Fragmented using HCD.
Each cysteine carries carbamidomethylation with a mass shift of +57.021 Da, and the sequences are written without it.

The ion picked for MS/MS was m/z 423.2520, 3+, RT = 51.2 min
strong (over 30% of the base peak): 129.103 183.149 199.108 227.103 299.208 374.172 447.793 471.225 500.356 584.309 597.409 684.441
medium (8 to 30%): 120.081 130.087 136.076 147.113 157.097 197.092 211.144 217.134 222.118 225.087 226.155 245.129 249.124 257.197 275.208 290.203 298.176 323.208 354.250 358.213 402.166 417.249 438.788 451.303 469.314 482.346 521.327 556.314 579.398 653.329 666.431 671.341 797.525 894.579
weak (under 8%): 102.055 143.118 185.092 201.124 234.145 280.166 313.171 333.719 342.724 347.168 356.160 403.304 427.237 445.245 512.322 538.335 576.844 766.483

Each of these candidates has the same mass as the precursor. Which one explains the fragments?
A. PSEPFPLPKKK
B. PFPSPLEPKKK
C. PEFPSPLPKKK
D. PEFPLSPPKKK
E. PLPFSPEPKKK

It's D: PEFPLSPPKKK. The b and y ions that match come to 5 for A, 6 for B, 11 for C, 17 for D and 5 for E.

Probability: 0.99
Peak identities: 597.41: y5 | 227.10: b2 | 500.36: y4 | 129.10: y1-H2O | 374.17: b3 | 299.21: y5²⁺ | 684.44: y6 | 199.11: a2 | 471.23: b4 | 447.79: y8²⁺ | 183.15: internal PL-CO | 584.31: b5 | 226.16: internal PK | 120.08: imm. F | 147.11: y1 | 211.14: internal PL | 298.18: internal PLS | 275.21: y2 | 451.30: internal PPKK | 521.33: y9²⁺ | 323.21: internal PPK | 130.09: y1-NH3 | 438.79: y8-H2O²⁺ | 556.31: a5 | 257.20: y2-H2O | 354.25: internal PKK | 797.53: y7 | 417.25: parent-H2O³⁺ | 671.34: b6 | 894.58: y8 | 245.13: internal FP | 653.33: b6-H2O | 157.10: internal SP-CO | 482.35: y4-H2O | 217.13: internal FP-CO | 358.21: internal FPL | 666.43: y6-H2O | 280.17: internal PLS-H2O | 185.09: internal SP | 333.72: y6-H2O²⁺ | 342.72: y6²⁺ | 445.25: internal FPLS | 403.30: y3 | 512.32: y9-H2O²⁺ | 576.84: y10-H2O²⁺ | 201.12: internal LS | 102.06: imm. E | 356.16: b3-H2O